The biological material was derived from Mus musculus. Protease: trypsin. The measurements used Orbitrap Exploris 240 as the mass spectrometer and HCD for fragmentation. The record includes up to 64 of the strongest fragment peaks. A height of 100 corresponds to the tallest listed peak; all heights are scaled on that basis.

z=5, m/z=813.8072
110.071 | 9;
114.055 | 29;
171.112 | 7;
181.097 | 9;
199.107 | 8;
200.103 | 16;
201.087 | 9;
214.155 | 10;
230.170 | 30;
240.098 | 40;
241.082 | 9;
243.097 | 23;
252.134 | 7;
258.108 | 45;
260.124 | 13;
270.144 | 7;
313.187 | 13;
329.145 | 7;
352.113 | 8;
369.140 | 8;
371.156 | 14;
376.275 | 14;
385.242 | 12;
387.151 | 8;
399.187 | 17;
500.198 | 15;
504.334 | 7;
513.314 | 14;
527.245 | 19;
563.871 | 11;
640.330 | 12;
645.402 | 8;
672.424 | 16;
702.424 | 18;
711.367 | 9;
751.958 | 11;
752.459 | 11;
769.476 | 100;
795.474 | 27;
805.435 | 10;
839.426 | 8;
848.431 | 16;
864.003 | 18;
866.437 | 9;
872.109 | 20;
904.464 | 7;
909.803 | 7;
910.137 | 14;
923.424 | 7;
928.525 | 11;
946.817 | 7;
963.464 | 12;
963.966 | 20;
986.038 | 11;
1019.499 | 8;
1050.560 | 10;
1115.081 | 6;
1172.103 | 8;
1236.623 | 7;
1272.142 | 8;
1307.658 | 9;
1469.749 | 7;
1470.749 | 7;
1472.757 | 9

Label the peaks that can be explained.
| m/z | ion |
|---|---|
| 376.28 | y1 +K(tmt) |
| 504.33 | y2 +Q |
| 672.42 | y4 +PA |
| 769.48 | y5 +P |
| 385.24 | y5^2+ |
| 563.87 | y6^2+ +K(tmt) |
| 645.40 | y7^2+ +Y |
| 702.42 | y8^2+ +N |
| 751.96 | y9^2+ +V |
| 795.47 | y10^2+ +S |
| 864.00 | y11^2+ +H |
| 928.53 | y12^2+ +E |
| 986.04 | y13^2+ +D |
| 1050.56 | y14^2+ +E |
| 1115.08 | y15^2+ +E |
| 1172.10 | y16^2+ +N |
| 1236.62 | y17^2+ +E |
| 1272.14 | y18^2+ +A |
| 848.43 | y18^3+ |
| 1307.66 | y19^2+ +A |
| 872.11 | y19^3+ |
| 909.80 | y20^3+ +I |
| 114.06 | b1 +(ac)-A |
| 243.10 | b2 +E |
| 371.16 | b3 +Q |
| 500.20 | b4 +E |
| 171.11 | internal PT-CO |
| 181.10 | internal PT-H2O |
| 199.11 | internal PT |
| 200.10 | internal AQ |
| 201.09 | internal AE |
| 240.10 | internal EQ-H2O |
| 252.13 | internal PTA-H2O |
| 258.11 | internal EQ |
| 270.14 | internal PTA |
| 313.19 | internal QLA |
| 329.15 | internal AEQ |
| 369.14 | internal EQE-H2O |
| 387.15 | internal EQE |
| 399.19 | internal EPTA |
| 527.25 | internal PTAEQ |
| 640.33 | internal PTAEQL |
| 110.07 | immonium H |
| 230.17 | intact tag |
| 752.46 | y9^2+ M+1 |
| 910.14 | y20^3+ M+1 |

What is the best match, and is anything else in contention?
(ac)-AEQEPTAEQLAQIAAENEEDEHSVNYK(tmt)PPAQK(tmt) (99%)

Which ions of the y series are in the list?
y1, y2, y4, y5, y6, y7, y8, y9, y10, y11, y12, y13, y14, y15, y16, y17, y18, y19 and y20.

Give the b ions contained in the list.
b1, b2, b3 and b4.

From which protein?
Rho GDP-dissociation inhibitor 1 (Arhgdia, Q99PT1), residues 2 to 33.